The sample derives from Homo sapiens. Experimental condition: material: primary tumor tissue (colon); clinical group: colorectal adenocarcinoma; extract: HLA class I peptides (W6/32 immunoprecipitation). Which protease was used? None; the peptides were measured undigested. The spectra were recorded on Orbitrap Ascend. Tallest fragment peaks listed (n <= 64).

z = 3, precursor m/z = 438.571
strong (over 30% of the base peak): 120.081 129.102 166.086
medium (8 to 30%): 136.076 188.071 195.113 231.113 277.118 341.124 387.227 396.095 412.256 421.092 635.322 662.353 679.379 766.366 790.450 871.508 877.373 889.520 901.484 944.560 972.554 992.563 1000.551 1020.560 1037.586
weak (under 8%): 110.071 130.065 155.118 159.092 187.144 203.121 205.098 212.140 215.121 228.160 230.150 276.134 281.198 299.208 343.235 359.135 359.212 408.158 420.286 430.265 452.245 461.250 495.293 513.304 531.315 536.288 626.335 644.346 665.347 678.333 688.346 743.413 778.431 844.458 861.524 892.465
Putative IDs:
* KTISTMKVMQF [99%]
Theoretical neutral mass: 1312.6883 Da
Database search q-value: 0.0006
Source protein: Legumain (LGMN, Q99538)
Organism: Homo sapiens
Precursor neutral mass: 1312.691 Da
Peak annotations: immonium F 120.081, y1 166.086, b2-H2O 212.140, b2 230.150, y2-H2O 276.134, y2-NH3 277.118, b3 343.235, internal MKV 359.212, y3-NH3 408.158, b4-H2O 412.256, b4 430.265, b5-H2O 513.304, b5 531.315, y5-NH3 635.322, b6-H2O 644.346, b6 662.353, y6-NH3 766.366, b7 790.450, a8 861.524, b8-H2O 871.508, b8 889.520, a9 992.563, b9 1020.560